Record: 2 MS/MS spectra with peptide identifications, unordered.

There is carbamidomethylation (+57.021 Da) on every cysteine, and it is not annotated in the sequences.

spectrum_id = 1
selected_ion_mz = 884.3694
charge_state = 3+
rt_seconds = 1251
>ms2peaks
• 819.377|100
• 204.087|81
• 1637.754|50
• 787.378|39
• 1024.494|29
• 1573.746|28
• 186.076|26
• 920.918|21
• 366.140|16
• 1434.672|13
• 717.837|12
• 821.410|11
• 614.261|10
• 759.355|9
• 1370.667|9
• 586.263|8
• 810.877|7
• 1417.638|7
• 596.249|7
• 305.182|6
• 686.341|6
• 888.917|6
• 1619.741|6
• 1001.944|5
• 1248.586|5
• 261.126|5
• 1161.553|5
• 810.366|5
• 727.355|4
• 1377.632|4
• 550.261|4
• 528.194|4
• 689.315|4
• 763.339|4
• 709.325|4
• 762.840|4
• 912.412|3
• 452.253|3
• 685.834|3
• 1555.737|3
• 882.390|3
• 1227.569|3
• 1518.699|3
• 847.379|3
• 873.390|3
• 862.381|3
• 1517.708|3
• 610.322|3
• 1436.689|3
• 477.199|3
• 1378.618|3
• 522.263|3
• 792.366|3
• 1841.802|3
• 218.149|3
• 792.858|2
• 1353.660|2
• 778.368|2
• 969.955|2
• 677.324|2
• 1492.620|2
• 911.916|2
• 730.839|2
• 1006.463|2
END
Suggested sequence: IM[Oxidation]ESHPN[Glycan:HexNAc2Hex5]GTFSAK
Assignment confidence: highly likely, 90%
Chemical formula: C107H171N19O56S
Monoisotopic mass: 2650.0838 Da
Neutral mass: 2650.086 Da
Order not fixed by the main ion series: I1-M2, E3-S4, P6-N7, A12-K13
Assignments: HexNAc-H2O oxonium = 186.076, HexNAc oxonium = 204.087, y2 = 218.149, b2 = 261.126, y3 = 305.182, HexHexNAc oxonium = 366.140, y4 = 452.253, b4 = 477.199, Hex2HexNAc oxonium = 528.194, b5-CH4SO = 550.261, a5 = 586.263, b5-H2O = 596.249, y6 = 610.322, b5 = 614.261, Y0^2 = 717.837, Y1^2 = 819.377, y8 = 821.410, b8 = 882.390, Y2^2 = 920.918, Y3^2 = 1001.944, Y0 = 1434.672, Y1 = 1637.754

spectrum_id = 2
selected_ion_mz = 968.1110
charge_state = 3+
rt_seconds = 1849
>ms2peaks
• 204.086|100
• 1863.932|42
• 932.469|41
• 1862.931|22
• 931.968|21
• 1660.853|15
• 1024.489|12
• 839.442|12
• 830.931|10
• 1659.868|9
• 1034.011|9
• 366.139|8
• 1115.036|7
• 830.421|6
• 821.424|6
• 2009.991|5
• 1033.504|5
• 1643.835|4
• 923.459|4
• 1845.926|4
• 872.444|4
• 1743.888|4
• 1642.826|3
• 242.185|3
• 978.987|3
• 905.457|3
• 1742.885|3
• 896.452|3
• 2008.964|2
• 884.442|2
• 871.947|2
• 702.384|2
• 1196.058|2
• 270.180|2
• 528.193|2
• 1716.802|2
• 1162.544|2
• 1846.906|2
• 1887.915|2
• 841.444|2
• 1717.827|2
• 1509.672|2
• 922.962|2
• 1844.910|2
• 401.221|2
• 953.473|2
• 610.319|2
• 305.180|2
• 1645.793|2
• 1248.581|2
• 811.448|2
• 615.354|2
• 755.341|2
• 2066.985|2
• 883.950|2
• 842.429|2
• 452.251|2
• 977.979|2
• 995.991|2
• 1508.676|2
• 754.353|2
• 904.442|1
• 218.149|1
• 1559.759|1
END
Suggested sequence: IKIMESHPN[Glycan:HexNAc3Hex3Fuc1]GTFSAK selected as M+1
Assignment confidence: highly likely, 90%
Chemical formula: C121H197N23O56S
Monoisotopic mass: 2900.2995 Da
Neutral mass: 2901.311 Da (M+1 peak)
Order not fixed by the main ion series: I1-K2, I3-E5, P8-N9, G10-T11, A14-K15
Assignments: HexNAc oxonium = 204.086, y2 = 218.149, b2 = 242.185, y3 = 305.180, HexHexNAc oxonium = 366.139, y4 = 452.251, Hex2HexNAc oxonium = 528.193, y6 = 610.319, b5 = 615.354, b6 = 702.384, a7 = 811.448, y8 = 821.424, Y0^2 = 830.421, b7 = 839.442, Y1^2 = 931.968, Y1^2+i = 932.469, b9-NH3 = 1033.504, Y0 = 1659.868, Y1 = 1862.931, Y1+i = 1863.932, Y1+Fuc = 2008.964

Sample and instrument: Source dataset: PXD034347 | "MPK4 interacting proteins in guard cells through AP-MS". The analysed material came from Arabidopsis thaliana. Sample details: treatment: bait: anti-FLAG immunoprecipitation; extract: anti-FLAG immunoprecipitate. Proteins were digested with trypsin. Note that the data were acquired on Q Exactive with HCD fragmentation.